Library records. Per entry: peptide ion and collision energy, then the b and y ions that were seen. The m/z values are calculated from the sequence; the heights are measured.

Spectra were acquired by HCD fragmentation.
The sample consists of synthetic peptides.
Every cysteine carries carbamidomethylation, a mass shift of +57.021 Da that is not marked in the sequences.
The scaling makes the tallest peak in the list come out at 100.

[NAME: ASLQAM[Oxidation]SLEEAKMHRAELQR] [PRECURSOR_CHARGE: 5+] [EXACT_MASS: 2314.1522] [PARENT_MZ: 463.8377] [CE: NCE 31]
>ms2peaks
[159.076:16] b2
[175.119:16] y1
[272.160:3] b3
[386.725:6] y6^2
[390.217:3] y9^3
[400.219:10] b4
[413.896:14] y10^3
[416.262:7] y3
[455.254:28] y7^2
[456.910:5] y11^3
[471.256:16] b5
[499.925:24] y12^3
[520.775:42] y8^2
[537.619:29] y13^3
[545.304:6] y4
[566.630:43] y14^3
[584.822:22] y9^2
[615.642:7] y15^3
[616.341:9] y5
[620.341:50] y10^2
[639.321:14] y16^3
[684.862:60] y11^2
[705.324:3] b7
[749.383:100] y12^2
[805.925:15] y13^2
[849.441:38] y14^2
[922.959:3] y15^2
//

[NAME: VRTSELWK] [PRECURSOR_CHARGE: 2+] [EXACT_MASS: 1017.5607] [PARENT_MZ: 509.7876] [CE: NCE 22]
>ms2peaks
[147.113:100] y1
[256.177:6] b2
[333.192:45] y2
[436.735:18] b7^2
[446.276:33] y3
[460.253:3] y7^2
[573.299:45] b5
[686.383:75] b6
[763.398:8] y6
[872.462:90] b7
//

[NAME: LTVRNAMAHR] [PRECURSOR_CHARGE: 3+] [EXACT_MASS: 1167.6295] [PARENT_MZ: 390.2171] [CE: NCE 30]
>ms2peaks
[156.593:1] y2^2
[175.119:24] y1
[192.111:1] y3^2
[215.139:4] b2
[257.631:1] y4^2
[292.679:1] b5^2
[312.178:7] y2
[328.198:1] b6^2
[383.215:21] y3
[428.222:5] y7^2
[470.309:1] b4
[477.756:44] y8^2
[514.255:7] y4
[528.280:100] y9^2
[584.352:4] b5
[655.389:8] b6
[699.336:6] y6
[786.429:1] b7
//

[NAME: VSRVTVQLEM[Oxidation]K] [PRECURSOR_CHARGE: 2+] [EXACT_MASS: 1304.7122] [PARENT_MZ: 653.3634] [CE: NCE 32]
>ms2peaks
[147.113:34] y1
[187.108:3] b2
[294.148:59] y2
[343.209:10] b3
[385.730:13] b7^2
[423.191:10] y3
[442.272:13] b8^2
[442.277:13] b4
[506.793:8] b9^2
[536.275:12] y4
[543.325:10] b5
[580.311:1] b10^2
[603.829:6] y10^2
[642.393:27] b6
[664.333:4] y5
[763.402:3] y6
[770.452:60] b7
[864.450:5] y7
[883.536:46] b8
[963.518:3] y8
[1012.579:100] b9
[1159.614:13] b10
//

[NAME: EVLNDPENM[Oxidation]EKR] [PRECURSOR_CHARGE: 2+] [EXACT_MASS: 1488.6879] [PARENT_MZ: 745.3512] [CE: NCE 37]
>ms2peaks
[175.119:36] y1
[229.118:85] b2
[303.214:34] y2
[342.202:6] b3
[411.692:3] y6^2
[432.257:9] y3
[456.245:1] b4
[460.219:49] y7^2
[517.732:6] y8^2
[574.754:5] y9^2
[579.292:5] y4
[631.296:3] y10^2
[693.335:17] y5
[822.377:11] y6
[919.430:100] y7
[1034.457:14] y8
[1148.500:16] y9
[1261.584:8] y10
//

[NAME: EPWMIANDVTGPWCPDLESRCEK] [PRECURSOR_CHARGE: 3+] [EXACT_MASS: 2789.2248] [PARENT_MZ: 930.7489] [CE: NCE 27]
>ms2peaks
[413.182:4] b3
[461.227:4] y7^2
[544.222:8] b4
[567.266:20] y9^2
[647.282:9] y10^2
[657.307:4] b5
[679.319:3] y5
[788.848:8] y12^2
[808.362:4] y6
[817.359:21] y13^2
[867.882:16] y14^2
[917.417:16] y15^2
[921.446:9] y7
[974.930:10] y16^2
[1031.952:33] y17^2
[1067.470:100] y18^2
[1124.012:32] y19^2
[1133.526:14] y9
[1189.532:13] y20^2
[1282.572:7] y21^2
//

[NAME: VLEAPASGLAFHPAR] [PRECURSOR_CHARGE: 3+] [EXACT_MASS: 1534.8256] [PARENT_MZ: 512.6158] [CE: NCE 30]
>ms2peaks
[175.119:10] y1
[213.160:31] b2
[314.172:5] y5^2
[342.202:14] b3
[343.209:22] y3
[349.690:2] y6^2
[413.239:5] b4
[434.743:3] y8^2
[478.259:14] y9^2
[480.268:15] y4
[513.778:8] y10^2
[562.304:100] y11^2
[597.319:2] b12^2
[597.823:26] y12^2
[627.336:17] y5
[662.344:14] y13^2
[698.373:18] y6
[718.886:4] y14^2
[811.457:4] y7
[868.479:12] y8
[955.511:17] y9
[1026.548:9] y10
[1123.601:5] y11
//

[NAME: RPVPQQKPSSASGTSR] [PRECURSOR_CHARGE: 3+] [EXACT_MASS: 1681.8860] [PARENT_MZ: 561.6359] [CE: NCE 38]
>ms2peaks
[175.119:6] y1
[254.161:10] b2
[353.230:46] b3
[425.207:13] y9^2
[507.252:10] y5
[578.341:27] b5
[665.321:18] y7
[706.399:24] b6
[752.353:28] y8
[834.494:18] b7
[849.406:100] y9
//

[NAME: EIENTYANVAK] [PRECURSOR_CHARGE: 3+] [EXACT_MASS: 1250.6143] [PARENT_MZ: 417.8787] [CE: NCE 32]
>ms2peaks
[147.113:63] y1
[159.113:18] y3^2
[218.150:82] y2
[243.134:8] b2
[317.218:31] y3
[431.261:39] y4
[502.298:100] y5
[665.362:21] y6
//

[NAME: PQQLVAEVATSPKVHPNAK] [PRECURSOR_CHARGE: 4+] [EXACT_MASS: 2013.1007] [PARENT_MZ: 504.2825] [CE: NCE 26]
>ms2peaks
[147.113:1] y1
[215.126:2] y4^2
[218.150:1] y2
[226.119:9] b2
[332.193:1] y3
[354.177:17] b3
[360.205:2] y10^3
[383.884:8] y11^3
[416.907:9] y12^3
[429.246:14] y4
[445.764:21] y8^2
[459.921:1] y13^3
[467.261:48] b4
[483.600:6] y14^3
[489.280:17] y9^2
[516.623:1] y15^3
[539.804:51] y10^2
[566.330:45] b5
[575.322:100] y11^2
[624.857:56] y12^2
[637.367:24] b6
[665.373:2] y6
[689.378:28] y13^2
[724.896:44] y14^2
[724.909:44] b14^2
[766.409:37] b7
[774.431:4] y15^2
[793.468:2] y7
[865.478:5] b8
[890.521:6] y8
[977.553:2] y9
[1078.600:2] y10
//

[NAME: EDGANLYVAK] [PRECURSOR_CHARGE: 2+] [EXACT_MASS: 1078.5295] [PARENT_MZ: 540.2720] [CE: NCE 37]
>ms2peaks
[147.113:45] y1
[218.150:100] y2
[245.077:10] b2
[302.098:6] b3
[317.218:57] y3
[373.135:1] b4
[480.282:54] y4
[487.178:1] b5
[593.366:28] y5
[707.409:36] y6
[778.446:5] y7
[835.467:16] y8
[950.494:9] y9
//

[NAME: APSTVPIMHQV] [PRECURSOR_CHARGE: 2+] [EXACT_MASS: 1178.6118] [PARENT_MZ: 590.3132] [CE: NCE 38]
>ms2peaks
[118.086:5] y1
[169.097:46] b2
[246.145:16] y2
[256.129:12] b3
[357.177:8] b4
[383.204:82] y3
[514.244:31] y4
[627.328:11] y5
[724.381:100] y6
[823.449:18] y7
[1011.529:14] y9
//

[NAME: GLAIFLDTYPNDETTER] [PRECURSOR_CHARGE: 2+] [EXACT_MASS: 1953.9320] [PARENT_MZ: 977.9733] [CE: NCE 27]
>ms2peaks
[171.113:6] b2
[175.119:14] y1
[242.150:45] b3
[355.234:23] b4
[502.302:19] b5
[615.386:11] b6
[831.461:13] b8
[961.422:100] y8
[1124.485:28] y9
[1225.533:24] y10
[1340.560:49] y11
[1453.644:31] y12
[1600.713:21] y13
//